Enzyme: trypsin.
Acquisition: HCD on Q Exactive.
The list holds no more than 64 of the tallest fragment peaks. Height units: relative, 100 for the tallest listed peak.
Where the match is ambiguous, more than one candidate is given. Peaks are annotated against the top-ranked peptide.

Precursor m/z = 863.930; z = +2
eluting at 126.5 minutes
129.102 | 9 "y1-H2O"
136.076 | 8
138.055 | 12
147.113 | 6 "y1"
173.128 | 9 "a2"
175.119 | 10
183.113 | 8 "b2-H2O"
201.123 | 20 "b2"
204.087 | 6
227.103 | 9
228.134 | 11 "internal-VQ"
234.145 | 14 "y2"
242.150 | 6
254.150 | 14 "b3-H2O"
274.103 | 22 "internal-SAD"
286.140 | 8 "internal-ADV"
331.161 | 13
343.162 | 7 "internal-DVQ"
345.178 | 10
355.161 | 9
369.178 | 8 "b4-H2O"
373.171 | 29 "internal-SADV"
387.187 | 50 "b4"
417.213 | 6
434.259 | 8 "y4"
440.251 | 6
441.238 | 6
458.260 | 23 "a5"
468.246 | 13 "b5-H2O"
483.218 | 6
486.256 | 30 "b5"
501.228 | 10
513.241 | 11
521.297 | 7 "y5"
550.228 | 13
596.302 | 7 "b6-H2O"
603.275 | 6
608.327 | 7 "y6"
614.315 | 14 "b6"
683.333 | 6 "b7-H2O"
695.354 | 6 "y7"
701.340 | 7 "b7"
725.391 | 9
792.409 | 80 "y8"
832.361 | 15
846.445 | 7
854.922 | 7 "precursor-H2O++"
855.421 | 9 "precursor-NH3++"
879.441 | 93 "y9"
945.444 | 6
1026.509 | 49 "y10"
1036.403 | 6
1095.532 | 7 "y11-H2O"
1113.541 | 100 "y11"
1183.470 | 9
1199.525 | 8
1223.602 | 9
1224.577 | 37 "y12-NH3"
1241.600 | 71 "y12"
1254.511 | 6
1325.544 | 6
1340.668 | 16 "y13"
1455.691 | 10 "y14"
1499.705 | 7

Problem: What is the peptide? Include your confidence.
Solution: LSADVQSFSPSSSSLSK
Match confidence: 99%

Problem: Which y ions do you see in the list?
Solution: y1, y2, y4, y5, y6, y7, y8, y9, y10, y11, y12, y13 and y14.

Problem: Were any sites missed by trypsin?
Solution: Zero.

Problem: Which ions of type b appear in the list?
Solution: b2, b4, b5, b6 and b7.

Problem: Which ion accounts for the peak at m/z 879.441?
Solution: m/z 879.441, ion y9, the last 9 residues (SPSSSSLSK), charge 1+.